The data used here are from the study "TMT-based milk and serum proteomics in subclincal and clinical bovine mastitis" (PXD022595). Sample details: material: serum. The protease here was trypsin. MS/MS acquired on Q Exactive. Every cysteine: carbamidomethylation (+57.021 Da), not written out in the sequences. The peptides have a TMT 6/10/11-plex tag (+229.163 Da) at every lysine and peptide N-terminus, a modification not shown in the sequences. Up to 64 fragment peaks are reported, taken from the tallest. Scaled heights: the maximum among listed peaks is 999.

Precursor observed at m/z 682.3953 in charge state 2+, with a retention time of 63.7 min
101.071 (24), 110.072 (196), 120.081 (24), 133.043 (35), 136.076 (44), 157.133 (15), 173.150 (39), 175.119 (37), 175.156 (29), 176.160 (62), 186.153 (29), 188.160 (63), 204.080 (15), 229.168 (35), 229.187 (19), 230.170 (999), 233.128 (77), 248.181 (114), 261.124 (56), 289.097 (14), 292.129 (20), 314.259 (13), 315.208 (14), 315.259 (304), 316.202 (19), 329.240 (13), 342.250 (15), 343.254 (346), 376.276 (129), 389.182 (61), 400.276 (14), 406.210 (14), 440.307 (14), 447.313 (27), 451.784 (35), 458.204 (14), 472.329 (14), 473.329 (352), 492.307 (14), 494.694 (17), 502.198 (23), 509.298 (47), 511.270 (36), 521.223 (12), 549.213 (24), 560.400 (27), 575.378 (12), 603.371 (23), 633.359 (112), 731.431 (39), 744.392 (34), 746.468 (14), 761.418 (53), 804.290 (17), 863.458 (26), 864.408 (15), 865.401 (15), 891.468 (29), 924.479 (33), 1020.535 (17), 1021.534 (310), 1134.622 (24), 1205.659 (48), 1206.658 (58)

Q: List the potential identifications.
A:
1. LPYQCPK (very strong)

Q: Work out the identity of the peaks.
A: 230.170: intact tag, 473.329: y2, 343.254: b1, 1021.534: y6, 315.259: a1, 376.276: y1, 633.359: y3, 233.128: int. PY-CO, 389.182: int. PYQ, 261.124: int. PY, 761.418: y4, 136.076: Y immonium, 731.431: b4, 511.270: y6(2+), 133.043: C(cam) immonium, 744.392: y4-NH3, 924.479: y5, 891.468: b5, 549.213: int. PYQC, 101.071: Q immonium, 603.371: b3, 292.129: int. YQ, 440.307: b2, 289.097: int. QC, 575.378: a3

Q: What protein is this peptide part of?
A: Complement factor I (CFI, A0A3Q1MIF4), residues 102 to 108.

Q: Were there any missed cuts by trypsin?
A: Missed cleavages: none.